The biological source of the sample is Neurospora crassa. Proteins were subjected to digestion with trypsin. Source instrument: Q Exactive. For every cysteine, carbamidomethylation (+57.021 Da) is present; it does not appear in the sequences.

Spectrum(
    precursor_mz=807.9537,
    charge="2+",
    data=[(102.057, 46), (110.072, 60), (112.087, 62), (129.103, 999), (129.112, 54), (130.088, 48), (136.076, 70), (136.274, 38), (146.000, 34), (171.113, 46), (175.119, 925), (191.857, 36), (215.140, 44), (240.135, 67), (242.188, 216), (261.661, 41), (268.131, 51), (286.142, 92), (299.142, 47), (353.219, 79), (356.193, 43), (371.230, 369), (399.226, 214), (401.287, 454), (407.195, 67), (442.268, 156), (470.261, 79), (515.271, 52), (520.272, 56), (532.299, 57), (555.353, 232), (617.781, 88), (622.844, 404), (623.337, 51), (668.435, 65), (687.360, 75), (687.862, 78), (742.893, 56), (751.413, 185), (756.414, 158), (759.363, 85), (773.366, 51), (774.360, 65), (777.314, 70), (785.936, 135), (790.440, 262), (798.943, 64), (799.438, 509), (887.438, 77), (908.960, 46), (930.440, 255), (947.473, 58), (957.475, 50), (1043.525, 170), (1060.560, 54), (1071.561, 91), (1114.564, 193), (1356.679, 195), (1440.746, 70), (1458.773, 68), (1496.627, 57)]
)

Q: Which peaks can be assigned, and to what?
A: 102.057 = imm E | 112.087 = imm R-NH3 | 175.119 = y1 | 242.188 = b2 | 353.219 = b3-H2O | 371.230 = b3 | 442.268 = b8++ | 515.271 = y4-NH3 | 532.299 = y4 | 555.353 = b5 | 622.844 = y11++ | 668.435 = b6 | 687.360 = y12++ | 687.862 = y12++ 13C | 742.893 = y13-NH3++ | 751.413 = y13++ | 798.943 = precursor-H2O++ | 799.438 = precursor-NH3++ | 930.440 = y8-NH3 | 947.473 = y8 | 1043.525 = y9-NH3 | 1060.560 = y9 | 1114.564 = y10-NH3 | 1356.679 = y12-NH3

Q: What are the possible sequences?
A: IKEIAINTAESNRR (high)

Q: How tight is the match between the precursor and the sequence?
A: That is an error of +4.9 ppm, since the calculated m/z is 807.9497.

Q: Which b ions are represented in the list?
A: b2, b3, b5, b6 and b8.

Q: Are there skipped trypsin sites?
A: 2, C-terminal to K2 and R13.

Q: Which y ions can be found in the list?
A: y1, y4, y8, y9, y11, y12 and y13.